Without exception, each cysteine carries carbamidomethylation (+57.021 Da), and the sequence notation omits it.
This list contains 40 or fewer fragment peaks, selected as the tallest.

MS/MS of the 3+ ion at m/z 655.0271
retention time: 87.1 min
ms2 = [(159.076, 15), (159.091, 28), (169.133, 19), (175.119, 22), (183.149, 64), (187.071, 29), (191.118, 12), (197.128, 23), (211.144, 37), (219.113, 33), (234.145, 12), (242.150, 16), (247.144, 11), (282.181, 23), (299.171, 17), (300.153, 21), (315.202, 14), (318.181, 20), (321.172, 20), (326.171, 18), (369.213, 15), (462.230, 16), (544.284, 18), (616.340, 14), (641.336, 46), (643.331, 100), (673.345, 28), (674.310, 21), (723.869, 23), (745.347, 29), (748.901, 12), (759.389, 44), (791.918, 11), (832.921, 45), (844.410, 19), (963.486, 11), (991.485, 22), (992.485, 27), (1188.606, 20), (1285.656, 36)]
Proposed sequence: VPLASPLPPVCADRLTEK, 90%
Modifications: only the fixed ones
Monoisotopic mass: 1962.0608 Da
Error: -0.7 ppm
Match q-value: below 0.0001
Protein match: Hydrolase, NUDIX family (SPO2759, Q5LPU0)
Organism: Ruegeria pomeroyi
Measured neutral mass: 1962.059 Da
Order not fixed by the main ion series: V1-P2, L3-A4, S5-L7, P9-V10, C11-K18
Matched peaks:
  169.13 a2
  197.13 b2
  282.18 internal PLA
  369.21 internal PLAS
  643.33 y11++
  791.92 y14++
  992.49 y8
  1188.61 y10
  1285.66 y11

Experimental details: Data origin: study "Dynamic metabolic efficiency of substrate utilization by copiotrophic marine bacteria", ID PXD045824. The study's record names Alteromonas macleodii and Ruegeria pomeroyi DSS-3. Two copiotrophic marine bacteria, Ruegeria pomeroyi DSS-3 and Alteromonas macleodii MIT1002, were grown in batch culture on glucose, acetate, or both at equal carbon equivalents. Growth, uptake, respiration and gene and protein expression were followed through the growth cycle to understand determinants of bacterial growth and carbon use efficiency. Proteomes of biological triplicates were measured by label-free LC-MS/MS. Sample conditions: strain: DSS-3; material: cells; medium: acetate. Proteolysis: trypsin. Measured on Orbitrap Fusion.